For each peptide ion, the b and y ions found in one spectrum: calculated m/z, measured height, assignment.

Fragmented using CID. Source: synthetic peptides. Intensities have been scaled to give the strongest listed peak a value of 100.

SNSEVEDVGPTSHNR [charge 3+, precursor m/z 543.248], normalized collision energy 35
175.119 1 y1
202.082 13 b2
257.130 1 y4(2+)
289.114 3 b3
289.162 3 y2
307.654 1 y5(2+)
356.180 6 y6(2+)
384.691 10 y7(2+)
418.157 3 b4
426.221 1 y3
434.225 18 y8(2+)
491.739 7 y9(2+)
513.253 2 y4
517.225 4 b5
556.260 27 y10(2+)
605.794 50 y11(2+)
614.300 1 y5
646.268 1 b6
670.292 30 b13(2+)
670.315 30 y12(2+)
711.353 1 y6
713.831 100 y13(2+)
727.313 1 b14(2+)
761.295 2 b7
768.375 2 y7
770.853 1 y14(2+)
860.363 1 b8
867.443 1 y8
917.385 1 b9
982.470 1 y9
1111.513 1 y10
1115.485 1 b11

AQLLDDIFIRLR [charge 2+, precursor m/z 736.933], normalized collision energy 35
288.203 6 y2
313.187 14 b3
409.274 71 y6(2+)
426.271 4 b4
444.304 5 y3
466.787 100 y7(2+)
524.301 8 y8(2+)
541.298 7 b5
557.388 5 y4
580.843 7 y9(2+)
593.335 1 b10(2+)
637.385 18 y10(2+)
649.877 1 b11(2+)
656.325 12 b6
701.414 2 y11(2+)
704.457 11 y5
769.409 2 b7
817.541 66 y6
916.477 7 b8
932.568 18 y7
1029.562 3 b9
1047.595 7 y8
1160.679 3 y9
1185.663 9 b10
1273.763 2 y10
1298.747 11 b11

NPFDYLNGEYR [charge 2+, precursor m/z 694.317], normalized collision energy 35
212.103 3 b2
319.648 1 y5(2+)
338.182 24 y2
359.171 12 b3
376.190 1 y6(2+)
467.225 4 y3
474.198 20 b4
515.235 1 y8(2+)
524.246 38 y4
588.770 27 y9(2+)
637.262 100 b5
637.296 100 y10(2+)
638.289 77 y5
750.346 19 b6
751.373 55 y6
864.389 11 b7
914.437 60 y7
921.410 2 b8
1029.464 74 y8
1050.453 11 b9
1176.532 24 y9
1213.516 3 b10
1273.585 1 y10

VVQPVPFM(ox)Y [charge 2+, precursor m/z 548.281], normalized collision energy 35
182.081 21 y1
199.144 2 b2
327.203 10 b3
329.117 4 y2
424.255 5 b4
476.185 2 y3
523.324 83 b5
573.238 100 y4
620.377 1 b6
672.306 2 y5
767.445 3 b7
769.359 13 y6
897.417 11 y7
914.480 24 b8
996.486 1 y8

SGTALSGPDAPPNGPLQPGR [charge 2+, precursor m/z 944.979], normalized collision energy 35
317.146 1 b4
329.193 35 y3
430.230 4 b5
457.252 5 y4
516.783 2 y10(2+)
517.262 10 b6
552.301 1 y11(2+)
570.336 2 y5
574.283 3 b7
658.341 1 y13(2+)
667.389 8 y6
671.336 1 b8
724.410 14 y7
730.368 4 y15(2+)
786.363 12 b9
822.429 9 y17(2+)
838.453 3 y8
857.400 42 b10
872.952 4 y18(2+)
901.463 5 y19(2+)
1032.558 100 y10
1051.505 1 b12
1103.596 16 y11
1165.548 7 b13
1218.623 3 y12
1222.570 2 b14
1315.675 17 y13
1319.623 1 b15
1372.697 21 y14
1432.707 4 b16
1459.729 13 y15
1560.765 36 b17
1572.813 1 y16
1714.839 2 b19

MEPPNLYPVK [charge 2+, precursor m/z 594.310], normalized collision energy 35
246.181 1 y2
261.090 4 b2
310.194 1 y5(2+)
343.234 1 y3
358.143 1 b3
367.216 1 y6(2+)
415.742 1 y7(2+)
455.196 1 b4
464.269 100 y8(2+)
506.297 1 y4
528.790 1 y9(2+)
569.239 1 b5
619.381 1 y5
682.323 1 b6
733.424 1 y6
830.477 1 y7
845.386 1 b7
927.530 18 y8
942.439 1 b8
1041.507 1 b9
1056.572 1 y9

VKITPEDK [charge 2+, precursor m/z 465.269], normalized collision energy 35
147.113 19 y1
228.171 27 b2
262.140 11 y2
270.181 8 b5(2+)
295.145 3 y5(2+)
341.255 14 b3
351.687 5 y6(2+)
391.182 4 y3
392.216 9 b7(2+)
415.735 30 y7(2+)
442.302 39 b4
488.235 22 y4
539.355 11 b5
589.283 33 y5
668.398 18 b6
702.367 100 y6
783.425 34 b7
830.462 2 y7

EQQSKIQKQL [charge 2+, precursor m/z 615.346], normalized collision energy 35
258.108 3 b2
260.160 13 y2
388.255 22 y3
485.769 21 b8(2+)
486.795 26 y8(2+)
516.314 27 y4
549.799 100 b9(2+)
601.294 6 b5
629.398 22 y5
714.378 2 b6
842.437 8 b7
844.525 19 y7
970.532 13 b8
972.584 10 y8

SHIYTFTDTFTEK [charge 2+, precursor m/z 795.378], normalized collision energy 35
225.098 11 b2
276.155 1 y2
338.182 53 b3
370.677 1 y6(2+)
375.184 1 b6(2+)
377.203 5 y3
421.201 1 y7(2+)
483.222 1 b8(2+)
501.246 16 b4
524.271 5 y4
545.259 1 y9(2+)
602.293 12 b5
607.280 1 b10(2+)
625.319 24 y5
657.804 1 b11(2+)
683.332 3 y11(2+)
722.325 4 b12(2+)
740.346 15 y6
749.362 9 b6
841.394 16 y7
850.409 4 b7
965.436 13 b8
988.462 37 y8
1066.484 1 b9
1089.510 47 y9
1213.552 2 b10
1252.573 100 y10
1314.600 1 b11
1365.657 55 y11
1443.643 4 b12

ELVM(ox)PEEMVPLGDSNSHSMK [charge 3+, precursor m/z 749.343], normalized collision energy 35
243.134 4 b2
278.153 1 y2
295.142 1 y5(2+)
342.202 7 b3
365.185 1 y3
453.193 1 y8(2+)
481.703 1 y9(2+)
489.238 3 b4
502.244 1 y4
538.245 1 y10(2+)
586.291 13 b5
586.772 13 y11(2+)
589.276 2 y5
701.826 4 y13(2+)
703.319 4 y6
715.333 3 b6
766.348 2 y14(2+)
790.351 1 y7
830.869 3 y15(2+)
879.395 100 y16(2+)
905.378 1 y8
941.422 2 b17(2+)
952.913 69 y17(2+)
962.400 3 y9
975.416 2 b8
984.938 1 b18(2+)
1050.458 3 b19(2+)
1058.989 2 y19(2+)
1074.485 3 b9
1075.484 2 y10
1171.537 1 b10
1172.536 4 y11
1271.605 1 y12
1284.621 1 b11
1456.670 1 b13
1531.688 1 y14
1744.777 1 b16